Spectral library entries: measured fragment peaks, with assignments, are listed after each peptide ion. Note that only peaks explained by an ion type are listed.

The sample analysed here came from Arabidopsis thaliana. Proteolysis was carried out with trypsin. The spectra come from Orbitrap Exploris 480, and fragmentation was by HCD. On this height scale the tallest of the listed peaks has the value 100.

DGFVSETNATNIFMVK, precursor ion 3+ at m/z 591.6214
120.0811 100 imm. F
147.1133 23 y1
320.1248 21 b3
377.2250 18 y3
524.2902 16 y4
637.3773 12 y5
751.4206 31 y6
852.4733 19 y7
923.5099 13 y8
Estimated confidence: 99%

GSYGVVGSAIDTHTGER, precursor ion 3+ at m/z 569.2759
129.1027 32 int(GV-28)
136.0761 100 imm. Y
157.0978 10 int(GV)
175.1194 4 y1
198.0883 11 int(GSA-18)
216.0985 5 int(GSA)
221.0931 9 int(YG)
223.1087 7 y4-17^2
290.1144 15 b3-18
308.1266 5 b3
320.1622 8 int(YGV)
344.1617 4 y3-17
347.1359 5 b4-18
350.6731 8 y6^2
361.1836 5 y3
365.1476 15 b4
408.1863 6 y7^2
446.2043 5 b5-18
462.2321 14 y4
464.7291 13 y8^2
500.2480 10 y9^2
534.7603 4 y10-18^2
543.7648 16 y10^2
572.2751 32 y11^2
599.2915 9 y5
612.8024 16 y12-18^2
621.8083 24 y12^2
699.8542 5 y14^2
700.3400 28 y6
815.3668 54 y7
928.4452 19 y8
999.4893 10 y9
1086.5237 8 y10
1143.5442 28 y11
1242.6104 5 y12
Estimated confidence: 99%

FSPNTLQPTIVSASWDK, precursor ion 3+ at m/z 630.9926
120.0809 54 imm. F
129.1028 21 y1-18
130.0866 14 y1-17
147.1131 15 y1
159.0921 11 imm. W
171.1133 29 int(PT-28)
181.0973 19 int(PT-18)
185.1663 12 int(IV-28)
199.1082 28 int(PT)
207.1132 33 a2
212.1033 27 int(PN)
213.1602 9 int(IV)
235.1084 21 b2
262.1412 18 y2
294.1802 9 int(PTI-18)
295.1411 18 int(PNT-18)
312.1924 10 int(PTI)
313.1518 34 int(PNT)
389.1462 13 int(SWD)
426.2363 18 int(PNTL)
448.2207 17 y3
529.2419 11 b5-18
535.2535 22 y4
547.2537 19 b5
554.2936 37 int(PNTLQ)
606.2876 23 y5
607.3111 9 y11-18^2
642.3268 17 b6-18
693.3214 100 y6
788.3934 18 b7
792.3910 76 y7
905.4728 30 y8
1006.5202 19 y9
1085.5712 26 y10-18
1103.5702 43 y10
Estimated confidence: 99%

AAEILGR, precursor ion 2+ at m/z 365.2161
143.0818 70 b2
158.0929 9 y1-17
173.0927 8 int(AE-28)
175.1194 32 y1
199.1809 8 int(IL-28)
201.0873 13 int(AE)
215.1147 8 y2-17
215.1399 10 int(EI-28)
227.1752 3 int(IL)
232.1409 40 y2
243.1342 5 int(EI)
272.1241 19 b3
328.1982 6 y3-17
345.2253 58 y3
357.2137 6 a4
385.2088 16 b4
458.3084 70 y4
569.3422 19 y5-18
587.3519 100 y5
658.3897 21 y6
Estimated confidence: 98%